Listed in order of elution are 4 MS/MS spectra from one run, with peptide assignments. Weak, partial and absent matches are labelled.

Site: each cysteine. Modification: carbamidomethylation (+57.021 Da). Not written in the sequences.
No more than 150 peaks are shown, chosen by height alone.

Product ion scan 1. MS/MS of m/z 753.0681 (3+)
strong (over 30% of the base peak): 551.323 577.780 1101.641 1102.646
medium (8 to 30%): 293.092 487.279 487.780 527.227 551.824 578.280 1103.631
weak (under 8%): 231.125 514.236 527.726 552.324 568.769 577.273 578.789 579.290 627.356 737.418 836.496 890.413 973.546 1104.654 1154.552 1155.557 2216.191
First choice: unassigned

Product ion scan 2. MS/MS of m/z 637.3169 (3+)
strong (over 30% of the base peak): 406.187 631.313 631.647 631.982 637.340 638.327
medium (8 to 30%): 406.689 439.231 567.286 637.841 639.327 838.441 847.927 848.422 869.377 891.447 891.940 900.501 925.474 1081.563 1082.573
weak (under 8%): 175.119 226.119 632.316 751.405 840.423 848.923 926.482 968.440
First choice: QSGVGREN(deam)GVSSLAQYTR (90%)
PTMs: deamidation on N8; Molecular formula: C78H128N26O30; Monoisotopic mass: 1908.9290 Da; Share of listed intensity explained: 62%; Species: Pseudomonas putida
Fragment matches: 631.647 parent-H2O+++ iso1, 631.313 parent-H2O+++, 406.187 b8-H2O++, 631.982 parent-H2O+++ iso2, 1081.563 y10+, 848.422 y16++ iso1, 567.286 y4+, 925.474 y8+, 847.927 y16++, 869.377 b9-NH3+, 406.689 b8-H2O++ iso1, 891.447 y17++, 1082.573 y10+ iso1, 838.441 y7+, 439.231 y3+, 175.119 y1+, 751.405 y6+, 632.316 parent-H2O+++ iso3, 968.440 b10-NH3+, 848.923 y16++ iso2, 926.482 y8+ iso1

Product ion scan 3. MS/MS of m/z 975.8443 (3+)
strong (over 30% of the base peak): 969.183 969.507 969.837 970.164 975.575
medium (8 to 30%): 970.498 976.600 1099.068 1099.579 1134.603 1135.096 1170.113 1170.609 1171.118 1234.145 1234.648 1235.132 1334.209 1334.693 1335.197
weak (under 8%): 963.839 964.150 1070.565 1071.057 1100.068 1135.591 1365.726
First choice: QQTVQAAGPSHNIGAGFLGTGTTLADVRR via the M+2 peak (60%)
Fragment matches: 969.837 parent-NH3+++ iso1, 969.507 parent-NH3+++, 970.164 parent-NH3+++ iso2, 969.183 parent-H2O+++, 1234.648 y25++ iso1, 1099.068 y22++, 1170.609 y24++ iso1, 1099.579 y22++ iso1, 1134.603 y23++, 970.498 parent-NH3+++ iso3, 1170.113 y24++, 1234.145 y25++, 1135.096 y23++ iso1, 1171.118 y24++ iso2, 1334.209 y27++, 1135.591 y23++ iso2, 1070.565 y21++

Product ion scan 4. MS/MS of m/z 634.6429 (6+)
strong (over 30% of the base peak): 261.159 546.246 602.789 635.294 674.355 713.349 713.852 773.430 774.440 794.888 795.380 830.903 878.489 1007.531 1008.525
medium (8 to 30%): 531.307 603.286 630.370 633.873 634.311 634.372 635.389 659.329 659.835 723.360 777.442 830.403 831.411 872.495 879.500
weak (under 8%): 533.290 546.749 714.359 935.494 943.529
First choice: GPADHDVRDQIIQAAMEHFAHYGYDKTTVSDLAK via the M+3 peak (60%)
Fragment matches: 602.789 b11++, 546.246 b10++, 603.286 b11++ iso1, 659.329 b12++, 659.835 b12++ iso1, 723.360 b13++, 546.749 b10++ iso1, 533.290 y5+

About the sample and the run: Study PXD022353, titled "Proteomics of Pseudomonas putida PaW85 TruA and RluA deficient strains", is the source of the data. Sample: Pseudomonas putida KT2440. Conditions of this sample: strain: PaW85 (KT2440 isogenic); material: whole cells; genotype: wild type; medium: M9 glucose + casamino acids; time: mid-log phase. Digestion protease: trypsin. Which instrument? LTQ Orbitrap XL.